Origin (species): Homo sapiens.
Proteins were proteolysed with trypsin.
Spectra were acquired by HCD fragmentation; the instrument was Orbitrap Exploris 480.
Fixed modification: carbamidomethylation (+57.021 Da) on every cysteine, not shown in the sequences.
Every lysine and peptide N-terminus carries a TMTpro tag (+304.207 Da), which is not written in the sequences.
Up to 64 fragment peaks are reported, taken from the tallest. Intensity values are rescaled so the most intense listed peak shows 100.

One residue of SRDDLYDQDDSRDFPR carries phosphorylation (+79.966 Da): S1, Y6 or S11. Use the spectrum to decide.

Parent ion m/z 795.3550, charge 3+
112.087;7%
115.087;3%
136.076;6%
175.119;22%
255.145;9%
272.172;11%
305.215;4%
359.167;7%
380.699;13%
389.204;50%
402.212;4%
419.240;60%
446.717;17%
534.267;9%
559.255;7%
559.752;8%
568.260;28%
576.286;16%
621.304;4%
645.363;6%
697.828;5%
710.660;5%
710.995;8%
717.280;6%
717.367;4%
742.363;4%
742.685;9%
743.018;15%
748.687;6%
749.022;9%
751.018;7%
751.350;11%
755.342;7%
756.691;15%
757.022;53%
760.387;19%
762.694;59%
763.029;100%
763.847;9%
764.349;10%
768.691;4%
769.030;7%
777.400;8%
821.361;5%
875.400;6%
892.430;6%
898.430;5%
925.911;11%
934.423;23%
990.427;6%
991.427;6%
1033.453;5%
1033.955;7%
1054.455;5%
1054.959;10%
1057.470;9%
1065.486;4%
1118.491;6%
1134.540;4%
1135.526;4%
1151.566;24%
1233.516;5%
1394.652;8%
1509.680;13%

Modification at S1 explains y12^2 at 763.847 and y13^2 at 821.361; modification at Y6 does not. The signal assigned to y6^2 at 389.204, y7^2 at 446.717 and y9^2 at 568.260 is compatible with S1 and not with S11. S1 bears the modification, and the peptide is S(+79.97)RDDLYDQDDSRDFPR.

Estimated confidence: confident, 99%
Peak labels:
  763.029 parent-H3PO4^3 M+1
  419.240 y3
  762.694 parent-H3PO4^3
  389.204 y6^2
  568.260 y9^2
  1151.566 b7-H3PO4
  934.423 b13-H3PO4^2
  175.119 y1
  760.387 b4-H3PO4
  446.717 y7^2
  576.286 b7-H3PO4^2
  380.699 b4-H3PO4^2
  1509.680 b10-H3PO4
  272.172 y2
  764.349 y12^2 M+1
  534.267 y4
  255.145 y2-NH3
  763.847 y12^2
  559.752 y9-NH3^2
  777.400 y6
  1394.652 b9-H3PO4
  359.167 int(DSR)
  112.087 Imm-R-NH3
  755.342 b10-H3PO4^2
  136.076 Imm-Y
  645.363 b3-H3PO4
  991.427 y8-NH3 M+1
  990.427 y8-NH3
  875.400 y7-NH3
  1118.491 y9-NH3
  892.430 y7
  821.361 y13^2
  1233.516 y10-NH3
  697.828 b9-H3PO4^2
  305.215 cleaved tag
  402.212 y3-NH3